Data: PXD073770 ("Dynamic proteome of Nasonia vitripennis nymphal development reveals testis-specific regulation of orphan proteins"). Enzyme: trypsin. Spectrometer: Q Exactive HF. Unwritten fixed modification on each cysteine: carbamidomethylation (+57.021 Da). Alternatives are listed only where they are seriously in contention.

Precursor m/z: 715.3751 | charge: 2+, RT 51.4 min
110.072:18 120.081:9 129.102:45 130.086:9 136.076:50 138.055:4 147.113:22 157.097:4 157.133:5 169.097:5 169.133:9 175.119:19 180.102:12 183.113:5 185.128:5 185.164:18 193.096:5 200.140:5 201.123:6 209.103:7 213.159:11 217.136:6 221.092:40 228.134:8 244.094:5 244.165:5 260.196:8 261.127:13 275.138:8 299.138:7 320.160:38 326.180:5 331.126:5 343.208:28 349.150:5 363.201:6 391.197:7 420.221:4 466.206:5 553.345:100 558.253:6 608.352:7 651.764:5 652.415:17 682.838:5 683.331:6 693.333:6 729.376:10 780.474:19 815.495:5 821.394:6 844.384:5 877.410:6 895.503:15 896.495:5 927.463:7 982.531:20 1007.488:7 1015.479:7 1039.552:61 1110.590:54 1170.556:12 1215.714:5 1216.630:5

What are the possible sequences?
YGVAGSDQVPLPAR (prob. 99%)

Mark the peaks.
y1 +R 175.119 | y3 +PA 343.208 | y5 +PL 553.345 | y6 +V 652.415 | y7 +Q 780.474 | y8 +D 895.503 | y9 +S 982.531 | y10 +G 1039.552 | y11 +A 1110.590 | b2 +YG 221.092 | b3 +V 320.160 | b4 +A 391.197 | b9 877.410 | y3-NH3 326.180 | a2 193.096 | a4 363.201 | internal GV-CO 129.102 | internal GV 157.097 | internal PA 169.097 | internal QV-CO 200.140 | internal QV 228.134 | internal DQ 244.094 | internal SDQ 331.126 | imm Y 136.076

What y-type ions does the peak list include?
y1, y3, y5, y6, y7, y8, y9, y10 and y11.

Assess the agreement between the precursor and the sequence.
Computed m/z 715.3753, giving -0.3 ppm error.

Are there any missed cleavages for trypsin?
Zero missed sites.